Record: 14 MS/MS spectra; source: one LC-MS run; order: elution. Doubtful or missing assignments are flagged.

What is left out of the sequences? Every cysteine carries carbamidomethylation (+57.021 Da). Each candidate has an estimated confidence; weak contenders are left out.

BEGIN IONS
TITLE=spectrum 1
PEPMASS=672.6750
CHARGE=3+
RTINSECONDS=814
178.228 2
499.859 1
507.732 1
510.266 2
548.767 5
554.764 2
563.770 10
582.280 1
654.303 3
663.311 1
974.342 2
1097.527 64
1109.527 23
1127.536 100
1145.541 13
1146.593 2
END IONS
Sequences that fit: no confident match
Observed mass: 2015.003 Da

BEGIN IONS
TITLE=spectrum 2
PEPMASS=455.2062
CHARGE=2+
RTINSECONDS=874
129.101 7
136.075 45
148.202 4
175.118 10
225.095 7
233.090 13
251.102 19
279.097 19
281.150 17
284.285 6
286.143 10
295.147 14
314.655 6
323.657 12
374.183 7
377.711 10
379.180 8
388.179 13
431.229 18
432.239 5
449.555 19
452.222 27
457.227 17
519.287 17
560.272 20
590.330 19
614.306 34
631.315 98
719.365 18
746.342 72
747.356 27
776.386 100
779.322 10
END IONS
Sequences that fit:
#1 YDAEQQR (prob. 90%)
Matched intensity: 41%; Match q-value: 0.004; Protein match: COP9 signalosome complex subunit 5 (CSN5, Q9XZ58); Observed mass: 908.398 Da
Explained peaks:
136.08 imm(Y)
175.12 y1
251.10 a2
279.10 b2
431.23 y3
560.27 y4
631.32 y5
746.34 y6

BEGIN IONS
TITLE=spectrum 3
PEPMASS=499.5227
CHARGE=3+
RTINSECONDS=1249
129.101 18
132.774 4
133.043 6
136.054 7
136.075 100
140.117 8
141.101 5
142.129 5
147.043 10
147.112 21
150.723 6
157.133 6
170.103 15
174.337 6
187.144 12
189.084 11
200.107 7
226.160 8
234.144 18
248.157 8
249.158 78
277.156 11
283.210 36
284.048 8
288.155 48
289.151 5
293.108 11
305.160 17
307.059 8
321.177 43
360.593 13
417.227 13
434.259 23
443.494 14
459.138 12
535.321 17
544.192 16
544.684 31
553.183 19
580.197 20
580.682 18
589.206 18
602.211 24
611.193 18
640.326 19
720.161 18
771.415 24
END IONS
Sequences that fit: unidentified
Observed mass: 1495.546 Da

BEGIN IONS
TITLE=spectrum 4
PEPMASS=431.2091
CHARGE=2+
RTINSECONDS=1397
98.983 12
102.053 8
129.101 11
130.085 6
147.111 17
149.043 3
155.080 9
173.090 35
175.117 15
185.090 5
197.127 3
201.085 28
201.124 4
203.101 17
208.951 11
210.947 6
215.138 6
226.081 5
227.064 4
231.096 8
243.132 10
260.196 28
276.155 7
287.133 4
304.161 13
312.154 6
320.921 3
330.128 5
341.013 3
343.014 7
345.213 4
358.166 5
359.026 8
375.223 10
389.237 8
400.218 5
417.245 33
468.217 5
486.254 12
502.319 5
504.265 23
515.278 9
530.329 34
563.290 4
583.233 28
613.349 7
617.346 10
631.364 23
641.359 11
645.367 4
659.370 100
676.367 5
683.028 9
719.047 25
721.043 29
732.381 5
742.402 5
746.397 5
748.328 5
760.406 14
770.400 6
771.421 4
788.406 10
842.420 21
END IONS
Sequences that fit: unidentified
Observed mass: 860.404 Da

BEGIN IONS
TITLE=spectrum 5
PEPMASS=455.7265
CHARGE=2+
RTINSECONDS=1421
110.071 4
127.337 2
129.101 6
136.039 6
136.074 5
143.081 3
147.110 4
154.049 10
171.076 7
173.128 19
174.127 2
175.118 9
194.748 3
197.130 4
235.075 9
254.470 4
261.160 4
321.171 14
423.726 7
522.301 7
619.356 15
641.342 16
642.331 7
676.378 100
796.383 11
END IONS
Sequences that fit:
#1 SM[Oxidation]GPYALR (prob. 80%)
#2 anything else (prob. 20%)
Observed mass: 909.438 Da
Explained peaks:
136.07 imm(Y)
171.08 b2-CH4SO
175.12 y1
235.08 b2
423.73 prec-CH4SO^2+
522.30 y4
619.36 y5
676.38 y6

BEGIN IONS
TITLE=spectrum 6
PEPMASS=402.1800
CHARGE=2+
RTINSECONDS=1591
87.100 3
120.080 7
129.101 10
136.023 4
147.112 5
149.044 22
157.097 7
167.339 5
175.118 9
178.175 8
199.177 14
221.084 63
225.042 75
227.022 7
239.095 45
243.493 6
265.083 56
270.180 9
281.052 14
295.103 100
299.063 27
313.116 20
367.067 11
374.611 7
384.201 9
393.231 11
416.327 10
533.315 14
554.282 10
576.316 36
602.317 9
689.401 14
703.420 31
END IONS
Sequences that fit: no reliable match
Observed mass: 802.345 Da

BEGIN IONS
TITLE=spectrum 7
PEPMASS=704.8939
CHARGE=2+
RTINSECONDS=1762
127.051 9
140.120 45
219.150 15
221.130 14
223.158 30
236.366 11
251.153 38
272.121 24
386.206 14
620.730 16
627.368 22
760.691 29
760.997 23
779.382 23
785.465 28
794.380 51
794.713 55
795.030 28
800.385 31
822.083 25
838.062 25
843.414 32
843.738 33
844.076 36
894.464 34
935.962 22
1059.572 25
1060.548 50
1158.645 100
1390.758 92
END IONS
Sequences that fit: unidentified
Observed mass: 1407.773 Da

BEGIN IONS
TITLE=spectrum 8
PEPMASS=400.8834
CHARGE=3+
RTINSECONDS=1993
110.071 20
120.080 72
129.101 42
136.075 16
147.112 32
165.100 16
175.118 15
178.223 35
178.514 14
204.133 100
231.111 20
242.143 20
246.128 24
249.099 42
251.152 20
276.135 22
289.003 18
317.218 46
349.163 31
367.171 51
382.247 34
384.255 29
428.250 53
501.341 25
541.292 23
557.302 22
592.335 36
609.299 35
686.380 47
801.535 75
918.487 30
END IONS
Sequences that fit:
#1 TQHLEFQIGK (prob. 90%)
Matched intensity: 53%; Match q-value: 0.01; Protein match: Small ribosomal subunit protein uS9m (mRpS9, Q8SXF0); Observed mass: 1199.628 Da
Explained peaks:
110.07 imm(H)
120.08 imm(F)
129.10 y1-H2O
147.11 y1
204.13 y2
276.14 int FQ
317.22 y3
349.16 b3-H2O
367.17 b3
428.25 y4-NH3
541.29 y9-H2O^2+
592.34 y5
609.30 b5

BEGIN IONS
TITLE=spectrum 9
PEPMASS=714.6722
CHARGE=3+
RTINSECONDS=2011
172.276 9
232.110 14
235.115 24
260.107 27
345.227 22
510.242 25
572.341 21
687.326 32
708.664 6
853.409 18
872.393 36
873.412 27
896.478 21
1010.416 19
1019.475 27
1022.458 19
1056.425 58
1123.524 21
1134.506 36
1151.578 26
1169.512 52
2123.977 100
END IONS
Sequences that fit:
#1 HPALTGGSSSIDFGDM[Oxidation]AHGLR (prob. 90%)
Matched intensity: 31%; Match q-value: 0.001; Observed mass: 2140.995 Da
Explained peaks:
235.12 b2
345.23 y3
510.24 y9^2+
708.66 prec-H2O^3+
872.39 y8
1019.48 y9
1123.52 b12
1134.51 y10

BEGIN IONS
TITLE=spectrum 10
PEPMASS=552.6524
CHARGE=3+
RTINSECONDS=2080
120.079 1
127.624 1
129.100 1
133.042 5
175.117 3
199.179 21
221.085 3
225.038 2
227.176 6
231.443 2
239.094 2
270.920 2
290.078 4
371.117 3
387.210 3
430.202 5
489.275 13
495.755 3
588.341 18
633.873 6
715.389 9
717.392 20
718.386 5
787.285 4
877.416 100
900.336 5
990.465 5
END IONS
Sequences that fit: unassigned
Observed mass: 1654.935 Da

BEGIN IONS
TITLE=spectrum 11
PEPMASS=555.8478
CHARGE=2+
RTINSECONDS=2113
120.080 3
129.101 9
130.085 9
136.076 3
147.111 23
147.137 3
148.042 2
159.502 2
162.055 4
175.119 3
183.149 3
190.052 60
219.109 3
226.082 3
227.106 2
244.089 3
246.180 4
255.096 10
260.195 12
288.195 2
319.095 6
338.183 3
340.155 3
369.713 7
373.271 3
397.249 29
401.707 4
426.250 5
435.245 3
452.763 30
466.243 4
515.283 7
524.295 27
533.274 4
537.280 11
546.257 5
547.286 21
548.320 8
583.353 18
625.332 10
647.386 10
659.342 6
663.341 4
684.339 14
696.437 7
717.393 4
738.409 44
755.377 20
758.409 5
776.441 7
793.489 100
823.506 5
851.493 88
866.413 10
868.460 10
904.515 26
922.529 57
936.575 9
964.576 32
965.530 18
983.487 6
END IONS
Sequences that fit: no reliable match
Observed mass: 1109.681 Da

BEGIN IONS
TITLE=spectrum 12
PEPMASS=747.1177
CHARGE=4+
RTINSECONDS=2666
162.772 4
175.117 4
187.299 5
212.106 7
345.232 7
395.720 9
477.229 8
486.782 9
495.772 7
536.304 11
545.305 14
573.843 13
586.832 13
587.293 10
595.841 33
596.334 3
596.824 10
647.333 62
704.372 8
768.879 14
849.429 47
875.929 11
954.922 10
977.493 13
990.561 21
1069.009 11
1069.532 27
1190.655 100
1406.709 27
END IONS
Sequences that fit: no confident match
Observed mass: 2984.442 Da

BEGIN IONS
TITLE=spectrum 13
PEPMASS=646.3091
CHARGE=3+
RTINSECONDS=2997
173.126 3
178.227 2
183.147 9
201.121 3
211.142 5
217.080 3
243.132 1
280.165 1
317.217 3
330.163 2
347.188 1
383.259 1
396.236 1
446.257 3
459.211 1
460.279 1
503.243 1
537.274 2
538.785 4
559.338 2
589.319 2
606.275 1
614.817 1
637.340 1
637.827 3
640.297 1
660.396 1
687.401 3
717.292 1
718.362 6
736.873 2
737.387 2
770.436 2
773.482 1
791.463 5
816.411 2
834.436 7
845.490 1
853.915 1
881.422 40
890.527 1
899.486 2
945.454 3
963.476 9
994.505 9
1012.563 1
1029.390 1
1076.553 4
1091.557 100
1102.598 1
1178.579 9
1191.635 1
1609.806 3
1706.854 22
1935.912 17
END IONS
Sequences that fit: unidentified
Observed mass: 1935.905 Da
Part of the spectrum fits: LSPIYEELAEK, charge 2, m/z 646.34; its peaks: b2 201.12, y4 460.28, y5 589.32, y6 718.36, y7 881.42, y8 994.51, y9 1091.56

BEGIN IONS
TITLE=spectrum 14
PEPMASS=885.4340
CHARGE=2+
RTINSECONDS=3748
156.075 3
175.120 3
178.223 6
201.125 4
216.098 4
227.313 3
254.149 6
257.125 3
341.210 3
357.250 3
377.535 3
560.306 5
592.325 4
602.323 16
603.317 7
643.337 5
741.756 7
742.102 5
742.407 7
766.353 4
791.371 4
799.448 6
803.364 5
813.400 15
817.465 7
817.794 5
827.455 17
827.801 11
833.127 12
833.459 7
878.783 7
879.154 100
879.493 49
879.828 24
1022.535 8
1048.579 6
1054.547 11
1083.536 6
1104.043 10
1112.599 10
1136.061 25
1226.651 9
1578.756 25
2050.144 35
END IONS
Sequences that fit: none found
Observed mass: 1768.853 Da

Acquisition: The sample comes from Drosophila melanogaster. Recorded for this sample: strain: S2 cells; material: nuclear extract; extract: immunoprecipitation eluate. The sample was digested using trypsin. Instrument | Orbitrap Fusion Lumos.